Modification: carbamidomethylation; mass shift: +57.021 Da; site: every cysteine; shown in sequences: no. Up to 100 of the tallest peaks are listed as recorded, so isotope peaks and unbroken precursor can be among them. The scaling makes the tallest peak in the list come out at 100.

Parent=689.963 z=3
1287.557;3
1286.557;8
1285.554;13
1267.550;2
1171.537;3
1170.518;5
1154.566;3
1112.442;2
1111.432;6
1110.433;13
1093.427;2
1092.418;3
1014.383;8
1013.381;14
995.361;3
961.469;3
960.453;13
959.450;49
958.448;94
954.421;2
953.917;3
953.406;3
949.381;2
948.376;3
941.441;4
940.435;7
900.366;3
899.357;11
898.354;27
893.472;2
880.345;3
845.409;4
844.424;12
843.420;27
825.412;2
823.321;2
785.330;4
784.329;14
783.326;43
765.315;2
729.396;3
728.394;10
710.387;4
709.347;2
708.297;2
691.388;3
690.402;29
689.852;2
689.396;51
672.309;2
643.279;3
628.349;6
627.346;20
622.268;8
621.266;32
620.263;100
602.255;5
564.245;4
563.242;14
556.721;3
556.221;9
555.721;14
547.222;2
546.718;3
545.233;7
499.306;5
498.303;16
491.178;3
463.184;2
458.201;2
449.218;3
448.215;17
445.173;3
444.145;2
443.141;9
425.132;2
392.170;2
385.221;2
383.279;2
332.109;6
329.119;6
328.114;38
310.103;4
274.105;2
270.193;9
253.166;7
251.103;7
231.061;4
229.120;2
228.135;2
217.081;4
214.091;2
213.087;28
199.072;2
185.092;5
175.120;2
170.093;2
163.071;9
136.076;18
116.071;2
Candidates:
  IRLDETDDPDDYGDRESG [confident]
Molecular formula: C83H126N24O38
Theoretical neutral mass: 2066.8665 Da
Cleavages seen: 14 of 17
Protein match: Calpain-1 catalytic subunit (CAPN1, P07384)
Position in protein: 399-416
Protein's organism: Homo sapiens
Precursor neutral mass: 2066.867 Da
Order taken from the database: I1-R2, R15-E16, S17-G18
Peaks accounted for: y6 at 620.263, b8 at 958.448, b8 isotope at 959.450, y7 at 783.326, internal DDP at 328.114, y6 isotope at 621.266, internal DP at 213.087, b7 at 843.420, y8 at 898.354, b5 at 627.346, immonium Y at 136.076, y4 at 448.215, b4 at 498.303, y5 at 563.242, y7 isotope at 784.329, y9 at 1013.381, y10++ at 555.721, b8 2nd isotope at 960.453, y10 at 1110.433, b11 at 1285.554, b7 isotope at 844.424, y8 isotope at 899.357, b6 at 728.394, b2 at 270.193, y10++ isotope at 556.221, internal DDPD at 443.141, y2 at 163.071, b11 isotope at 1286.557, y6 2nd isotope at 622.268, y9 isotope at 1014.383, b2-NH3 at 253.166, b8-H2O at 940.435, y5-H2O at 545.233, internal DDP isotope at 329.119, internal TDD at 332.109, b5 isotope at 628.349, y10 isotope at 1111.432, internal DP-CO at 185.092, y6-H2O at 602.255, b10 at 1170.518, b4 isotope at 499.306, internal DD at 231.061, y7 2nd isotope at 785.330, b8-H2O isotope at 941.441, y5 isotope at 564.245, b6-H2O at 710.387, internal TD at 217.081, y9-H2O at 995.361, y10-H2O at 1092.418, b11 2nd isotope at 1287.557, y8 2nd isotope at 900.366, y10++ 2nd isotope at 556.721, y4 isotope at 449.218, b6 isotope at 729.396, y10-H2O++ at 546.718, internal PDDY at 491.178, b16++ at 953.406, y8-H2O at 880.345, b11++ at 643.279, y10 2nd isotope at 1112.442, internal DP isotope at 214.091, y7++ at 392.170, internal RLD at 385.221, b7-H2O at 825.412, y10-H2O isotope at 1093.427, y10-H2O++ isotope at 547.222, y3-H2O at 274.105, internal DDPD isotope at 444.145, y7-H2O at 765.315, internal LD at 229.120, internal GDRE at 458.201, b3 at 383.279, b11-H2O at 1267.550, internal TD-H2O at 199.072

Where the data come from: Biological source: Homo sapiens. Fragmented by HCD.